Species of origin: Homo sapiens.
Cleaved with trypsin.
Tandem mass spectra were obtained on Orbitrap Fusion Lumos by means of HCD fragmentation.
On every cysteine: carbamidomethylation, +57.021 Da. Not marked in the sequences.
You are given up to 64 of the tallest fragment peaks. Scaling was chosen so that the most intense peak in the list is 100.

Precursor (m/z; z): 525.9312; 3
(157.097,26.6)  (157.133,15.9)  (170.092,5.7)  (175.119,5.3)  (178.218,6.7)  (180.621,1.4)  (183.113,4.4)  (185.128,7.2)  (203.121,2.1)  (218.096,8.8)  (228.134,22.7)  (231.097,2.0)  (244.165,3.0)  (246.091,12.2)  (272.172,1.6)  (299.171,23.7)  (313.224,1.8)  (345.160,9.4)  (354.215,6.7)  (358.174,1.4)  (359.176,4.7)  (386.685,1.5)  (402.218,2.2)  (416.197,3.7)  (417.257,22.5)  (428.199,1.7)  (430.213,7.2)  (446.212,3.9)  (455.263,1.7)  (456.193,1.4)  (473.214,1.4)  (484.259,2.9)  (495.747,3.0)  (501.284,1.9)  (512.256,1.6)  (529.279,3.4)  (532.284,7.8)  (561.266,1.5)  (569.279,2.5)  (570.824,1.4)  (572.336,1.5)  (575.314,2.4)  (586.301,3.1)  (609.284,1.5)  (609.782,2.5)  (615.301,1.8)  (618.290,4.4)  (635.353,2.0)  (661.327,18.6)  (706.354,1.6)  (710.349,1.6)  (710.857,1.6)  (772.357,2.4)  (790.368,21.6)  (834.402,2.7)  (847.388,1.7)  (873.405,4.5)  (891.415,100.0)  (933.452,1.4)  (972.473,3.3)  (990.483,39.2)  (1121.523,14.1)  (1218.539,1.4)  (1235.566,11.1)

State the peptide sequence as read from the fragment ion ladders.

The precursor at m/z 525.9312 with charge 3+ has a neutral mass of 1574.772 Da.

y-ion ladder, read starting at the C-terminus, from H2O plus a proton (19.018):
y1 175.119: +156.101 = R
y? 417.257: +242.138 = a gap that could be E + L/I, or K + N
y? 532.284: +115.027 = D
y? 661.327: +129.043 = E
y? 790.368: +129.041 = E
y? 891.415: +101.047 = T
y? 990.483: +99.068 = V
y? 1121.523: +131.040 = M
y? 1235.566: +114.043 = N
Delta mass, final y ion to intact peptide (MH+): 340.21 = a gap (residues unknown)

b series | from N-terminus | start H+ (1.007):
b? 157.097: +156.090 = a gap that could be R, or G + V
b? 228.134: +71.037 = A
b? 455.263: +227.129 = a gap that could be A + R, or L/I + N, or Q + V
b? 586.301: +131.038 = M

Joining the ladders at b 228.134 and y 1235.566: 113.09 = L/I

Together the steps give [156.090 Da]ALNMVTEED[242.138 Da]R, with each open stretch written as its mass. L is written for L/I.

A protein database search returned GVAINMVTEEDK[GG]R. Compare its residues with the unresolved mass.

- GV: calculated 156.090, observed 156.090
- K[GG]: calculated 242.138, observed 242.138
Peptide mass: 1574.772 Da (calculated).

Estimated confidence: 0.99
Peaks accounted for: b(2)+ (157.097) | int. AI-CO (157.133) | y(1)+ (175.119) | int. AI (185.128) | int. NM-CO (218.096) | b(3)+ (228.134) | int. TE (231.097) | int. NM (246.091) | int. AIN (299.171) | int. NMV (345.160) | int. DK[GG] (358.174) | int. INM (359.176) | y(5)-H2O++ (386.685) | y(2)+ (417.257) | int. AINM (430.213) | y(6)++ (446.212) | b(5)+ (455.263) | y(7)++ (495.747) | y(3)+ (532.284) | y(8)++ (561.266) | b(6)-NH3+ (569.279) | b(6)+ (586.301) | y(9)-H2O++ (609.284) | y(9)++ (618.290) | y(4)+ (661.327) | y(11)++ (710.349) | y(11)++ isotope (710.857) | y(5)-H2O+ (772.357) | y(5)+ (790.368) | y(6)-H2O+ (873.405) | y(6)+ (891.415) | y(7)-H2O+ (972.473) | y(7)+ (990.483) | y(8)+ (1121.523) | y(9)-NH3+ (1218.539) | y(9)+ (1235.566)